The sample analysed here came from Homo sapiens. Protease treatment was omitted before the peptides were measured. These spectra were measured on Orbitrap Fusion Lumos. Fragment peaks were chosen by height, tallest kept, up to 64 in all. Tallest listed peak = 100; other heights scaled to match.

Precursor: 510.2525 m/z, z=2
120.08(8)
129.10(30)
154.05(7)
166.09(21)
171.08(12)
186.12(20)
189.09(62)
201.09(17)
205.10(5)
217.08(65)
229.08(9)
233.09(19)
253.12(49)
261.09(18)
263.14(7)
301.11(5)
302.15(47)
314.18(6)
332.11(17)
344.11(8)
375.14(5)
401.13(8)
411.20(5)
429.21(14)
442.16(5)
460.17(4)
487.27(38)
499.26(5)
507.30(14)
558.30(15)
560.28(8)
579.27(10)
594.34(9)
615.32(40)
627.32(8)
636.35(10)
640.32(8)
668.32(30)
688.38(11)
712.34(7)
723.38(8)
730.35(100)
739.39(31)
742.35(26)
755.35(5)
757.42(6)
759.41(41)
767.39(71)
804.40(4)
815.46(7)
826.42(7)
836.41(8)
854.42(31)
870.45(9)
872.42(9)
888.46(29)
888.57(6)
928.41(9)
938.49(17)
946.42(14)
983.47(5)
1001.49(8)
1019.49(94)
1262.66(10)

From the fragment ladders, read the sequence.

A neutral mass of 1018.490 Da follows from the precursor at m/z 510.2525 with charge 2+.

y ladder (C-terminus first), start = water + proton (19.018):
y1 166.09: +147.07 = F
y2 253.12: +87.03 = S
y(n) 560.28: +307.16 = a gap that this step does not resolve
y(n) 688.38: +128.10 = K
y(n) 759.41: +71.03 = A
y(n) 888.46: +129.05 = E
Going from the last y ion to the whole peptide (MH+): 131.04 = M

b ladder, read from the N-terminal end, beginning with a proton (1.007):
b2 261.09: +260.08 = tentatively E + M, order unknown
b(n) 668.32: +407.23 = a gap that this step does not resolve
b(n) 767.39: +99.07 = V
b(n) 854.42: +87.03 = S
From the last b ion to the whole peptide (MH+, less water): 147.07 = F

Between the cleavages of b 668.32 and y 560.28, by the precursor mass: 208.10 = tentatively A + H, order unknown

Partial sequence: MEAK[gap 208.10]VSF.

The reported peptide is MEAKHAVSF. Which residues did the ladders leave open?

- HA: calculated 208.096, observed 208.10
Whole peptide: calculated 1018.491 Da, measured 1018.490.

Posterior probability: 0.99
Annotated peaks: {"F immonium": 120.08, "y(1)+": 166.09, "a(2)+": 233.09, "y(2)+": 253.12, "b(2)+": 261.09, "y(5)+": 560.28, "b(5)-H2O+": 579.27, "a(6)+": 640.32, "b(6)+": 668.32, "y(6)+": 688.38, "a(7)+": 739.39, "y(7)+": 759.41, "b(7)+": 767.39, "a(8)+": 826.42, "b(8)-H2O+": 836.41, "b(8)+": 854.42, "y(8)-H2O+": 870.45, "y(8)+": 888.46, "parent+": 1019.49}